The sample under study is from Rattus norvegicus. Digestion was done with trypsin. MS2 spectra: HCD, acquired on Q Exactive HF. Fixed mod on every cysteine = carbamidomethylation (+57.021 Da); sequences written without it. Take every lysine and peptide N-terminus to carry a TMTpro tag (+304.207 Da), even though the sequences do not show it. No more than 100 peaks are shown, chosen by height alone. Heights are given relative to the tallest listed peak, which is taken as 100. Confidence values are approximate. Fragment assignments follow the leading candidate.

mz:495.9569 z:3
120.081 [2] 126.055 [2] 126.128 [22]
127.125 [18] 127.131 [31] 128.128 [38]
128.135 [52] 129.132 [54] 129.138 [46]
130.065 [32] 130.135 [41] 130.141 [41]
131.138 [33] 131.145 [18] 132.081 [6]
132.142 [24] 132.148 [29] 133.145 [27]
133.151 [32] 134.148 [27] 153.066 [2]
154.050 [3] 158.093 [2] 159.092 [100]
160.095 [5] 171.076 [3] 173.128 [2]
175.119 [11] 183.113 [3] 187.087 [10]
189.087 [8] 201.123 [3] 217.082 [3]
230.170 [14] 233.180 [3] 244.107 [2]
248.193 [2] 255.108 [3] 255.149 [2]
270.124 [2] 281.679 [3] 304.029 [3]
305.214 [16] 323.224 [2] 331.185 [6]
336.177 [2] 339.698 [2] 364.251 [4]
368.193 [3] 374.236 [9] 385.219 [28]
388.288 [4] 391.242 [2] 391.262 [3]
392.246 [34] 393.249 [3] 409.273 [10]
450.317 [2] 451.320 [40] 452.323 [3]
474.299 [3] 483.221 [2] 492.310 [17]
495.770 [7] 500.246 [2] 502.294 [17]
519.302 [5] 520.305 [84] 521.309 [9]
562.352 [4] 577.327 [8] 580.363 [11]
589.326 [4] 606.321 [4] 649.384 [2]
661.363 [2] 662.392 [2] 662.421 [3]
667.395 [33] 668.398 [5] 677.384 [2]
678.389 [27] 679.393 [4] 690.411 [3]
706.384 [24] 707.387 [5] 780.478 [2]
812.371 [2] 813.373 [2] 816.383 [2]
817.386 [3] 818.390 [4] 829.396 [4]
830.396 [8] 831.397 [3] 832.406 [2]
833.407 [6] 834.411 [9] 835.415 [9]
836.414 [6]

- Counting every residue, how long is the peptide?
  The peptide is 7 residues long.

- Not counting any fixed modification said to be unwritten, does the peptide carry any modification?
  No, there is none to report.

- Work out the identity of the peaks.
  y1 at 451.320, y2 at 580.363, y3 at 667.395, y4 at 780.478, b1 at 392.246, b2 at 520.305, b3 at 706.384, y2-H2O at 562.352, y2-H2O^2 at 281.679, y3-H2O at 649.384, b2-H2O at 502.294, a1 at 364.251, a2 at 492.310, a3 at 678.389, internal-LS-CO at 173.128, internal-LS-H2O at 183.113, internal-SE-CO at 189.087, internal-LS at 201.123, internal-SE at 217.082, Imm-W at 159.092, intact tag at 305.214, reporter ion at 126.128, reporter ion at 127.125, reporter ion at 127.131, reporter ion at 128.128, reporter ion at 128.135, reporter ion at 129.132, reporter ion at 129.138, reporter ion at 130.135, reporter ion at 130.141, reporter ion at 131.138, reporter ion at 131.145, reporter ion at 132.142, reporter ion at 132.148, reporter ion at 133.145, reporter ion at 133.151, reporter ion at 134.148, Imm-W M+1 at 160.095, b1 M+1 at 393.249, y1 M+1 at 452.323, b2 M+1 at 521.309, y3 M+1 at 668.398, a3 M+1 at 679.393, b3 M+1 at 707.387

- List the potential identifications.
  SQWLSEK (99%)